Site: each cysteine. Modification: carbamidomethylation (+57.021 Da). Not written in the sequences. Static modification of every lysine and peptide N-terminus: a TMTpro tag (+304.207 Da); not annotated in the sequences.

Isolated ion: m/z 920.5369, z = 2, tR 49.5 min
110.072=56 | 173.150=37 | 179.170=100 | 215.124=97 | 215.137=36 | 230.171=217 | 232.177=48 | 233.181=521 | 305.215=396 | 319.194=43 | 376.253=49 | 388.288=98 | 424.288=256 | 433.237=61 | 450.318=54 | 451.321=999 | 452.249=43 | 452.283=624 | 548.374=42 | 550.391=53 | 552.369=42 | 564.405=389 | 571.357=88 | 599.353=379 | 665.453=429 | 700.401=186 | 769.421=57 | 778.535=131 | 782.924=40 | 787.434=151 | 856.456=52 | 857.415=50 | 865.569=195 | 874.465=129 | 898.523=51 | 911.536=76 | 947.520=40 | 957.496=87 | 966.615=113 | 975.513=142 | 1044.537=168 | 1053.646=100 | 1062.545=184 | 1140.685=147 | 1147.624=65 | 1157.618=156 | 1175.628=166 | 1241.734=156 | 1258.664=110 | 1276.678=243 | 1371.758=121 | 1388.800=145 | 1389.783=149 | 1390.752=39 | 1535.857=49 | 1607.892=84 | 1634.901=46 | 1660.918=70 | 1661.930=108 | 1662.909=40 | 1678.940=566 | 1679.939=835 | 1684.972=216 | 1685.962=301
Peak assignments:
- 451.321: y1
- 564.405: y2
- 665.453: y3
- 778.535: y4
- 865.569: y5
- 966.615: y6
- 1053.646: y7
- 1140.685: y8
- 1241.734: y9
- 1388.800: y10
- 452.283: b1
- 599.353: b2
- 700.401: b3
- 787.434: b4
- 874.465: b5
- 975.513: b6
- 1062.545: b7
- 1175.628: b8
- 1276.678: b9
- 769.421: b4-H2O
- 856.456: b5-H2O
- 957.496: b6-H2O
- 1044.537: b7-H2O
- 1157.618: b8-H2O
- 1258.664: b9-H2O
- 1371.758: b10-H2O
- 424.288: a1
- 571.357: a2
- 947.520: a6
- 911.536: prec-H2O++
- 305.215: cleaved tag
Likeliest peptide: FFTSSTSLTLK (firm)
Monoisotopic mass: 1839.0639 Da | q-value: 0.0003 | Protein match: Nuclear pore complex protein Nup88 (NUP88, Q99567) | Observed mass: 1839.059 Da

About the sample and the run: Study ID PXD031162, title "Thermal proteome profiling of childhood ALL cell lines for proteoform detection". Species of origin: Homo sapiens. Experimental condition: material: cells; health: childhood B cell precursor acute lymphoblastic leukemia; extract: soluble protein after heat treatment; fraction: 57. The enzyme used for digestion was trypsin. The peptide ions were fragmented by HCD; the mass spectrometer was Q Exactive HF.